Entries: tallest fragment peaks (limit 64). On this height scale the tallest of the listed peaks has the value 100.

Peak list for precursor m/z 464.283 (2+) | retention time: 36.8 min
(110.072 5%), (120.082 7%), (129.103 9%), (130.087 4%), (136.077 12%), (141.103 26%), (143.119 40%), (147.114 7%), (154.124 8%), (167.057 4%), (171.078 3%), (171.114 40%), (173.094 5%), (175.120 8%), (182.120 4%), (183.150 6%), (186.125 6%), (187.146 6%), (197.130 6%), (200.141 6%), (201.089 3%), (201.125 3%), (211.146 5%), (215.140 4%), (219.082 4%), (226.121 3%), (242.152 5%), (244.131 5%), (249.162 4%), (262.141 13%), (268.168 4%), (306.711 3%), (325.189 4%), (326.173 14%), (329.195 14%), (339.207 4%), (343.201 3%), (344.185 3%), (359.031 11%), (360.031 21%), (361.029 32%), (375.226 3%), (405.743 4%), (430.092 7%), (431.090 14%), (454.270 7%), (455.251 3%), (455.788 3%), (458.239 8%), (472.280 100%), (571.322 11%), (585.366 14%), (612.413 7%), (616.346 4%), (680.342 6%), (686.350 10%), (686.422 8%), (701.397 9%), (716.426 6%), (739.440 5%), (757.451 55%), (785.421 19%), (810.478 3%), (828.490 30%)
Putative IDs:
* VAATIPLDK 0.99
Chemical formula: C42H74N10O13
Monoisotopic mass: 926.5437 Da
Bond coverage: 8 of 8
Neutral mass: 926.551 Da
Peak identities: y1-H2O 129.103 | y1-NH3 130.087 | a2 143.119 | y1 147.114 | b2 171.114 | int(AT) 173.094 | int(IP-CO) 183.150 | int(TI-CO) 187.146 | int(TI-H2O) 197.130 | int(IP) 211.146 | int(TI) 215.140 | b3 242.152 | y2-H2O 244.131 | y2 262.141 | b4-H2O 325.189 | int(PLD) 326.173 | b4 343.201 | y3 375.226 | y8-H2O²⁺ 405.743 | y4-H2O 454.270 | y4-NH3 455.251 | y4 472.280 | y5 585.366 | y7-H2O 739.440 | y7 757.451 | y8-H2O 810.478 | y8 828.490

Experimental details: In terms of species, the sample is from Homo sapiens. Enzyme: trypsin. Fragmentation | HCD.